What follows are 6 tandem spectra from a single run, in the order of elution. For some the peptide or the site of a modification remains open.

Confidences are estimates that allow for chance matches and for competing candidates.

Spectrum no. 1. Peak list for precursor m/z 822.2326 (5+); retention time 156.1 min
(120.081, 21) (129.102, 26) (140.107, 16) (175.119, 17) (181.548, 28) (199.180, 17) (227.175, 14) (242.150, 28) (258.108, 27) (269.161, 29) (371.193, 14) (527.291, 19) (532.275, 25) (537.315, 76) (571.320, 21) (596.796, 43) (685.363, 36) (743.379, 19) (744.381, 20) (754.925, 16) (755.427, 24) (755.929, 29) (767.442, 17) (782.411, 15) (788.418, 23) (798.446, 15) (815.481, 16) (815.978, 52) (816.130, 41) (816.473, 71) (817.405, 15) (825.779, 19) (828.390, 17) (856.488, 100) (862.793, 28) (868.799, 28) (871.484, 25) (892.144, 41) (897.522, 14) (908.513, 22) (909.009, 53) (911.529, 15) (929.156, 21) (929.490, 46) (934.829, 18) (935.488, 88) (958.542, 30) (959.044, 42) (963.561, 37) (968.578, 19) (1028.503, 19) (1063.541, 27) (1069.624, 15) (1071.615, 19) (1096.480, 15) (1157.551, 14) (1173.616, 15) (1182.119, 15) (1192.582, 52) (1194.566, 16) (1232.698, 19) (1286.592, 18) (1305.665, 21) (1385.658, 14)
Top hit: K[+56.0262]LHEEEIQELQAQIQEQHVQIDVDVSKPDLTAALR
Posterior probability: 35%
Also possible: nothing close
Fragment annotation:
(120.081, 21)[?] (129.102, 26)[?] (140.107, 16)[?] (175.119, 17)[y(1)] (181.548, 28)[?] (199.180, 17)[?] (227.175, 14)[?] (242.150, 28)[?] (258.108, 27)[?] (269.161, 29)[?] (371.193, 14)[internal EIQ] (527.291, 19)[?] (532.275, 25)[b(8) 2+] (537.315, 76)[?] (571.320, 21)[?] (596.796, 43)[b(9) 2+] (685.363, 36)[?] (743.379, 19)[?] (744.381, 20)[?] (754.925, 16)[?] (755.427, 24)[?] (755.929, 29)[?] (767.442, 17)[?] (782.411, 15)[?] (788.418, 23)[?] (798.446, 15)[?] (815.481, 16)[?] (815.978, 52)[?] (816.130, 41)[?] (816.473, 71)[?] (817.405, 15)[?] (825.779, 19)[y(22) 3+] (828.390, 17)[?] (856.488, 100)[y(8)] (862.793, 28)[?] (868.799, 28)[?] (871.484, 25)[?] (892.144, 41)[y(24) 3+] (897.522, 14)[?] (908.513, 22)[?] (909.009, 53)[?] (911.529, 15)[?] (929.156, 21)[?] (929.490, 46)[?] (934.829, 18)[y(25) 3+] (935.488, 88)[b(7)] (958.542, 30)[?] (959.044, 42)[?] (963.561, 37)[?] (968.578, 19)[?] (1028.503, 19)[?] (1063.541, 27)[b(8)] (1069.624, 15)[?] (1071.615, 19)[y(10)] (1096.480, 15)[?] (1157.551, 14)[?] (1173.616, 15)[?] (1182.119, 15)[?] (1192.582, 52)[b(9)] (1194.566, 16)[?] (1232.698, 19)[?] (1286.592, 18)[?] (1305.665, 21)[b(10)] (1385.658, 14)[?]

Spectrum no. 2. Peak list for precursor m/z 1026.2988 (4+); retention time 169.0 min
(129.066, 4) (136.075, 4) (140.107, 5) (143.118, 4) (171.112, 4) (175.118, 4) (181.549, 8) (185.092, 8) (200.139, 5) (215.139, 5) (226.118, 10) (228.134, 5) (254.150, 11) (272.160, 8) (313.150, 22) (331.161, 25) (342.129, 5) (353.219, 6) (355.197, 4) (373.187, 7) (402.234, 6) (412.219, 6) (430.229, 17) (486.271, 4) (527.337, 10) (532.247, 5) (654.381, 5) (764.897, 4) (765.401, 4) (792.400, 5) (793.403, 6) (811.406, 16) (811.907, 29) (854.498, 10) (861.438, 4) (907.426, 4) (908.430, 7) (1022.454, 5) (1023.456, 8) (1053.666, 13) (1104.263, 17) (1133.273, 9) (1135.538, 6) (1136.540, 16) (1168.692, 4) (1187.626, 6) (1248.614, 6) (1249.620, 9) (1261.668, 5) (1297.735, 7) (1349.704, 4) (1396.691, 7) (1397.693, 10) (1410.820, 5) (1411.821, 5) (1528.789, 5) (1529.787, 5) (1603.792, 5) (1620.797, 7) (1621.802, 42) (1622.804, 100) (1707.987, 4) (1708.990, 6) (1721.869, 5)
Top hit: GITVTAYSPLGSPDRPWAK[+56.0262]PEDPSLLEDPK[+56.0262]IKEIAAK
Posterior probability: 20%
Also possible: GITVTAYSPLGSPDRPWAK[+56.0262]PEDPSLLEDPKIK[+56.0262]EIAAK 15%
Too few site-determining ions to place the modification firmly.
Fragment annotation (first sequence):
(129.066, 4)[?] (136.075, 4)[immonium Y] (140.107, 5)[?] (143.118, 4)[a(2)] (171.112, 4)[b(2)] (175.118, 4)[?] (181.549, 8)[?] (185.092, 8)[?] (200.139, 5)[y(2)-H2O] (215.139, 5)[?] (226.118, 10)[?] (228.134, 5)[?] (254.150, 11)[b(3)-H2O] (272.160, 8)[b(3)] (313.150, 22)[?] (331.161, 25)[?] (342.129, 5)[?] (353.219, 6)[b(4)-H2O] (355.197, 4)[?] (373.187, 7)[?] (402.234, 6)[?] (412.219, 6)[?] (430.229, 17)[?] (486.271, 4)[?] (527.337, 10)[y(9) 2+] (532.247, 5)[?] (654.381, 5)[?] (764.897, 4)[?] (765.401, 4)[?] (792.400, 5)[?] (793.403, 6)[b(8)] (811.406, 16)[?] (811.907, 29)[?] (854.498, 10)[y(15) 2+] (861.438, 4)[?] (907.426, 4)[?] (908.430, 7)[?] (1022.454, 5)[?] (1023.456, 8)[?] (1053.666, 13)[y(9)] (1104.263, 17)[?] (1133.273, 9)[?] (1135.538, 6)[?] (1136.540, 16)[?] (1168.692, 4)[y(10)] (1187.626, 6)[?] (1248.614, 6)[?] (1249.620, 9)[?] (1261.668, 5)[?] (1297.735, 7)[y(11)] (1349.704, 4)[?] (1396.691, 7)[?] (1397.693, 10)[?] (1410.820, 5)[y(12)] (1411.821, 5)[y(12) iso1] (1528.789, 5)[?] (1529.787, 5)[?] (1603.792, 5)[?] (1620.797, 7)[?] (1621.802, 42)[?] (1622.804, 100)[?] (1707.987, 4)[y(15)] (1708.990, 6)[y(15) iso1] (1721.869, 5)[?]

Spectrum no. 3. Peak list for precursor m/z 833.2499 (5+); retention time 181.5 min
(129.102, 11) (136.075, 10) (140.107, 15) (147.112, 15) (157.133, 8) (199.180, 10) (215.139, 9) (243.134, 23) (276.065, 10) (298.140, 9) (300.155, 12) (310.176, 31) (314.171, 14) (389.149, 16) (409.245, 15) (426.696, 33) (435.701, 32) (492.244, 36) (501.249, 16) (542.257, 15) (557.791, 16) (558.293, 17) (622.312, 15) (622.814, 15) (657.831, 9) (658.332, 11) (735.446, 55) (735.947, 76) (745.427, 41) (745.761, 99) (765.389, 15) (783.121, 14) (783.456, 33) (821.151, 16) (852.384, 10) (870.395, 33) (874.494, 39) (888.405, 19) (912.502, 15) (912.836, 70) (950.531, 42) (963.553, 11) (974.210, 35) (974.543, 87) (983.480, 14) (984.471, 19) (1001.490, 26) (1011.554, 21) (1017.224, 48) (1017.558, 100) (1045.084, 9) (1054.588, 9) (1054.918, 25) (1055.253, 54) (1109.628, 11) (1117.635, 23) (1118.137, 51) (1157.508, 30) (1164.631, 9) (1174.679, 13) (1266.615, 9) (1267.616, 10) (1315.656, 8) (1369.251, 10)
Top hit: [+56.0262]-KDGNASGTTLLEALDC[+57.0215]ILPPTRPTDKPLRLPLQDVYK
Posterior probability: 15%
Also possible: K[+56.0262]DGNASGTTLLEALDC[+57.0215]ILPPTRPTDKPLRLPLQDVYK 15%
Too few site-determining ions to place the modification firmly.
Fragment annotation (first sequence):
(129.102, 11)[y(1)-H2O] (136.075, 10)[immonium Y] (140.107, 15)[?] (147.112, 15)[y(1)] (157.133, 8)[a(1)] (199.180, 10)[?] (215.139, 9)[?] (243.134, 23)[?] (276.065, 10)[?] (298.140, 9)[?] (300.155, 12)[b(2)] (310.176, 31)[y(2)] (314.171, 14)[internal LEA] (389.149, 16)[internal LDC[+57.0215]] (409.245, 15)[y(3)] (426.696, 33)[?] (435.701, 32)[b(9)-H2O 2+] (492.244, 36)[b(10)-H2O 2+] (501.249, 16)[b(10) 2+] (542.257, 15)[b(5)] (557.791, 16)[b(11) 2+] (558.293, 17)[b(11) 2+ iso1] (622.312, 15)[b(12) 2+] (622.814, 15)[b(12) 2+ iso1] (657.831, 9)[b(13) 2+] (658.332, 11)[b(13) 2+ iso1] (735.446, 55)[y(12) 2+] (735.947, 76)[y(12) 2+ iso1] (745.427, 41)[y(19) 3+] (745.761, 99)[y(19) 3+ iso1] (765.389, 15)[?] (783.121, 14)[y(20) 3+] (783.456, 33)[y(20) 3+ iso1] (821.151, 16)[?] (852.384, 10)[?] (870.395, 33)[b(9)-H2O] (874.494, 39)[?] (888.405, 19)[b(9)] (912.502, 15)[y(23) 3+] (912.836, 70)[?] (950.531, 42)[?] (963.553, 11)[?] (974.210, 35)[?] (974.543, 87)[?] (983.480, 14)[b(10)-H2O] (984.471, 19)[b(10)-NH3] (1001.490, 26)[b(10)] (1011.554, 21)[?] (1017.224, 48)[?] (1017.558, 100)[?] (1045.084, 9)[?] (1054.588, 9)[y(27) 3+] (1054.918, 25)[y(27) 3+ iso1] (1055.253, 54)[y(27) 3+ iso2] (1109.628, 11)[?] (1117.635, 23)[y(19) 2+] (1118.137, 51)[y(19) 2+ iso1] (1157.508, 30)[?] (1164.631, 9)[?] (1174.679, 13)[?] (1266.615, 9)[?] (1267.616, 10)[?] (1315.656, 8)[?] (1369.251, 10)[?]

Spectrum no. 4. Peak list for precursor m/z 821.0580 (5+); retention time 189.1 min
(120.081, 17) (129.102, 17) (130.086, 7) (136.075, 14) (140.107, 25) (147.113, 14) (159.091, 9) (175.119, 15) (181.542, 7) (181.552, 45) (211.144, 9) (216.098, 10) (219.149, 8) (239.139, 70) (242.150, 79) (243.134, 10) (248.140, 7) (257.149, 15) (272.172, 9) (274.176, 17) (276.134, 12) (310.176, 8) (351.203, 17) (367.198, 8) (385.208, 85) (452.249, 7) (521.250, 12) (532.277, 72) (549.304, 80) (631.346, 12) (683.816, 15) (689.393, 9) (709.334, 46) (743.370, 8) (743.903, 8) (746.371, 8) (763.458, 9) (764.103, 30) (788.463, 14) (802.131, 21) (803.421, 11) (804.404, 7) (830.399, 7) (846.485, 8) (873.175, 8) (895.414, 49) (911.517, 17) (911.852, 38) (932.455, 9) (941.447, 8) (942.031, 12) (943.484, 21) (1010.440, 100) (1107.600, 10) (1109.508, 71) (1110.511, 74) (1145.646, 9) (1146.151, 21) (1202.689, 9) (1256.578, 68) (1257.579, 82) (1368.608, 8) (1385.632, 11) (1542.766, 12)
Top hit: none found

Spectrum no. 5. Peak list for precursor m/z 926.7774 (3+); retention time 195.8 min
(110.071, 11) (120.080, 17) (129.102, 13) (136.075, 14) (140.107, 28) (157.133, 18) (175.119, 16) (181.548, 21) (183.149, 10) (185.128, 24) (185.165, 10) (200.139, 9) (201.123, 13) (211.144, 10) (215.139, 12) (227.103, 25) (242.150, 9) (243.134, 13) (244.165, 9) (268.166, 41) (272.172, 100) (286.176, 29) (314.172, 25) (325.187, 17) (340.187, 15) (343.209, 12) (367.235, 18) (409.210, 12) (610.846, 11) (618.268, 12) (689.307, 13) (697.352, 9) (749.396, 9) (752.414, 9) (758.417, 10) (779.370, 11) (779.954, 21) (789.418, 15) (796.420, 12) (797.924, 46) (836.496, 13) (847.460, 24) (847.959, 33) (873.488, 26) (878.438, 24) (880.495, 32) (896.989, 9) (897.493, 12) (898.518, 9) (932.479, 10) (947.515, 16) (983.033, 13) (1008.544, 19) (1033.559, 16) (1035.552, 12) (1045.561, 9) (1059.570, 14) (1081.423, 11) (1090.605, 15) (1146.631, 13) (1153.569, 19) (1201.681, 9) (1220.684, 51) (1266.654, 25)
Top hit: ALTVPELTQQVFDAK[+56.0262]NM[+15.9949]MAAC[+57.0215]DPR
Posterior probability: 15%
Also possible: ALTVPELTQQVFDAK[+56.0262]NMM[+15.9949]AAC[+57.0215]DPR 15%
Too few site-determining ions to place the modification firmly.
Fragment annotation (first sequence):
(110.071, 11)[?] (120.080, 17)[immonium F] (129.102, 13)[?] (136.075, 14)[?] (140.107, 28)[?] (157.133, 18)[a(2)] (175.119, 16)[y(1)] (181.548, 21)[?] (183.149, 10)[?] (185.128, 24)[b(2)] (185.165, 10)[?] (200.139, 9)[?] (201.123, 13)[?] (211.144, 10)[?] (215.139, 12)[?] (227.103, 25)[?] (242.150, 9)[?] (243.134, 13)[?] (244.165, 9)[?] (268.166, 41)[b(3)-H2O] (272.172, 100)[y(2)] (286.176, 29)[b(3)] (314.172, 25)[?] (325.187, 17)[?] (340.187, 15)[internal PEL] (343.209, 12)[?] (367.235, 18)[b(4)-H2O] (409.210, 12)[?] (610.846, 11)[?] (618.268, 12)[y(5)] (689.307, 13)[y(6)] (697.352, 9)[internal PELTQQ] (749.396, 9)[?] (752.414, 9)[?] (758.417, 10)[?] (779.370, 11)[?] (779.954, 21)[?] (789.418, 15)[?] (796.420, 12)[?] (797.924, 46)[?] (836.496, 13)[?] (847.460, 24)[?] (847.959, 33)[?] (873.488, 26)[?] (878.438, 24)[?] (880.495, 32)[?] (896.989, 9)[?] (897.493, 12)[?] (898.518, 9)[?] (932.479, 10)[?] (947.515, 16)[?] (983.033, 13)[?] (1008.544, 19)[?] (1033.559, 16)[?] (1035.552, 12)[?] (1045.561, 9)[?] (1059.570, 14)[?] (1081.423, 11)[y(9)] (1090.605, 15)[?] (1146.631, 13)[?] (1153.569, 19)[?] (1201.681, 9)[?] (1220.684, 51)[?] (1266.654, 25)[?]

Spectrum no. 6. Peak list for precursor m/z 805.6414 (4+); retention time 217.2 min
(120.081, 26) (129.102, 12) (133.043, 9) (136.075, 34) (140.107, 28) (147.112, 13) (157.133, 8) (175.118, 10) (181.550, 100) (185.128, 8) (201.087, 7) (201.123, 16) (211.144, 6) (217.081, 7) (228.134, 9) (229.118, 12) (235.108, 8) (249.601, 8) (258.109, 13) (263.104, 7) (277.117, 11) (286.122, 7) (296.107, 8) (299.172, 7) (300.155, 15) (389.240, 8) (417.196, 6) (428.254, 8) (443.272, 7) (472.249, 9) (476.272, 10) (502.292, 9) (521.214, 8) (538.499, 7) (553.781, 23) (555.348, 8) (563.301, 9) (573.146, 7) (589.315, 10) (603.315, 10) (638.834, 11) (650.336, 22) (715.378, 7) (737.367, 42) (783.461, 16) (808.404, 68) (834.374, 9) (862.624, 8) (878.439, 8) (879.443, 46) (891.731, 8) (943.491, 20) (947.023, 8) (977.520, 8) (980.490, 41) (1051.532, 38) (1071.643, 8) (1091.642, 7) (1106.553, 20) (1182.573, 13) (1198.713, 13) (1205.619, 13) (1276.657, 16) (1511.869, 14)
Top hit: DIK[+56.0262]EKLC[+57.0215]YVALDFEQEMATAASSSSLEK
Posterior probability: 50%
Also possible: DIKEK[+56.0262]LC[+57.0215]YVALDFEQEMATAASSSSLEK 40%
Too few site-determining ions to place the modification firmly.
Fragment annotation (first sequence):
(120.081, 26)[immonium F] (129.102, 12)[y(1)-H2O] (133.043, 9)[immonium C(cam)] (136.075, 34)[immonium Y] (140.107, 28)[?] (147.112, 13)[y(1)] (157.133, 8)[internal AL-CO] (175.118, 10)[?] (181.550, 100)[?] (185.128, 8)[internal AL] (201.087, 7)[?] (201.123, 16)[a(2)] (211.144, 6)[?] (217.081, 7)[?] (228.134, 9)[?] (229.118, 12)[b(2)] (235.108, 8)[internal DF-CO] (249.601, 8)[?] (258.109, 13)[internal EQ] (263.104, 7)[internal DF] (277.117, 11)[internal FE] (286.122, 7)[?] (296.107, 8)[?] (299.172, 7)[?] (300.155, 15)[internal ALD] (389.240, 8)[y(3)] (417.196, 6)[internal SSLE] (428.254, 8)[?] (443.272, 7)[?] (472.249, 9)[b(7) 2+] (476.272, 10)[y(4)] (502.292, 9)[?] (521.214, 8)[?] (538.499, 7)[?] (553.781, 23)[b(8) 2+] (555.348, 8)[internal IK[+56.0262]EK] (563.301, 9)[y(5)] (573.146, 7)[?] (589.315, 10)[?] (603.315, 10)[b(9) 2+] (638.834, 11)[b(10) 2+] (650.336, 22)[y(6)] (715.378, 7)[?] (737.367, 42)[y(7)] (783.461, 16)[b(6)] (808.404, 68)[y(8)] (834.374, 9)[?] (862.624, 8)[?] (878.439, 8)[?] (879.443, 46)[y(9)] (891.731, 8)[?] (943.491, 20)[b(7)] (947.023, 8)[?] (977.520, 8)[?] (980.490, 41)[y(10)] (1051.532, 38)[y(11)] (1071.643, 8)[?] (1091.642, 7)[?] (1106.553, 20)[b(8)] (1182.573, 13)[y(12)] (1198.713, 13)[?] (1205.619, 13)[b(9)] (1276.657, 16)[b(10)] (1511.869, 14)[?]

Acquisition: The study's record names Escherichia coli and Homo sapiens. The sample: strain: A549; material: cells; treatment: 4% formaldehyde fixation; dose: 1 mM labeling reagent; time: 30 min labeling; medium: Ham's F-12K with 10% FBS. Proteolysis: trypsin. Instrument used: Orbitrap Eclipse. Fragmentation used: HCD.